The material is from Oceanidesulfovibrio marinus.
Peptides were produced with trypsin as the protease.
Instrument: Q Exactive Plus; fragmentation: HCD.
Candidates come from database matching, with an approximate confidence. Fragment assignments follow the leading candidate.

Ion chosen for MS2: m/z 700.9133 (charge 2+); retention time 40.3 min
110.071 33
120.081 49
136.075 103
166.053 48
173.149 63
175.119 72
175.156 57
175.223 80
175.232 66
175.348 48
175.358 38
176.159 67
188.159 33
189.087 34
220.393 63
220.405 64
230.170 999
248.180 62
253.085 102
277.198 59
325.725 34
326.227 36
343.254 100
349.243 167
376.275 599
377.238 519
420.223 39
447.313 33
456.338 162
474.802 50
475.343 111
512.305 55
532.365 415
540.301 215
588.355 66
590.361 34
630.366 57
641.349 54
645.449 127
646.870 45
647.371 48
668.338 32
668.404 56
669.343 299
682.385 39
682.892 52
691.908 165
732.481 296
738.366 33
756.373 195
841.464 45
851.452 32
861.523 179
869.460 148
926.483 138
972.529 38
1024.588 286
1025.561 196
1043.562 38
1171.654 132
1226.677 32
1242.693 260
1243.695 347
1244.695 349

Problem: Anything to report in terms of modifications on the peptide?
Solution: Yes. To report: a TMT 6/10/11-plex tag on the N-terminus and a TMT 6/10/11-plex tag on K8.

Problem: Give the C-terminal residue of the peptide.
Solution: It is lysine (K).

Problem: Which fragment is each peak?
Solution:
376.275,y(1)
475.343,y(2)
532.365,y(3)
645.449,y(4)
732.481,y(5)
861.523,y(6)
1024.588,y(7)
377.238,b(1)
540.301,b(2)
669.343,b(3)
756.373,b(4)
869.460,b(5)
926.483,b(6)
738.366,b(4)-H2O
851.452,b(5)-H2O
349.243,a(1)
512.305,a(2)
641.349,a(3)
841.464,a(5)
691.908,precursor-H2O++
120.081,immonium F
136.075,immonium Y
230.170,tag ion

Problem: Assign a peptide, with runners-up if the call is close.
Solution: [TMT6plex]-FYESLGVK[TMT6plex]
Estimated probability: 0.99

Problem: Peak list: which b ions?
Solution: b1, b2, b3, b4, b5 and b6.

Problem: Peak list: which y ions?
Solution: y1, y2, y3, y4, y5, y6 and y7.